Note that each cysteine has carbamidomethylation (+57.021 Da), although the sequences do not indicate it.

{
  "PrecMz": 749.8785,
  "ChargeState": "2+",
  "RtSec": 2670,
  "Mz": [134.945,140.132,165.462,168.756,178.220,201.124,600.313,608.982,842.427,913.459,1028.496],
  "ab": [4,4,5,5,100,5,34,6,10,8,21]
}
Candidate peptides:
1. EVK(gg)DAEIPEGAAR: probable, 90%
Mods: a diglycine remnant of ubiquitin on K3 | Monoisotopic mass: 1497.7423 Da | Precursor error: +0.1 ppm | Bond coverage: 4 of 12 | Protein match: Insulin receptor substrate 4 (IRS4, O14654) | Protein's organism: Homo sapiens | Order taken from the database: E1-K3, E6-I7, P8-R13
Peak assignments: y6 at 600.313, y10 at 1028.496, y8 at 842.427, y9 at 913.459, a2 at 201.124

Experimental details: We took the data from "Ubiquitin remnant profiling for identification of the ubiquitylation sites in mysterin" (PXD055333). In terms of species, the sample is from Homo sapiens. Conditions of this sample: strain: HEK293T; material: cells; genotype: mysterin RING finger and RZ finger mutant (H4014N/H4509A) overexpression; extract: K-ε-GG ubiquitin remnant peptide enrichment. The protease used was trypsin. Tandem mass spectra were obtained on Orbitrap Fusion Lumos by means of HCD fragmentation.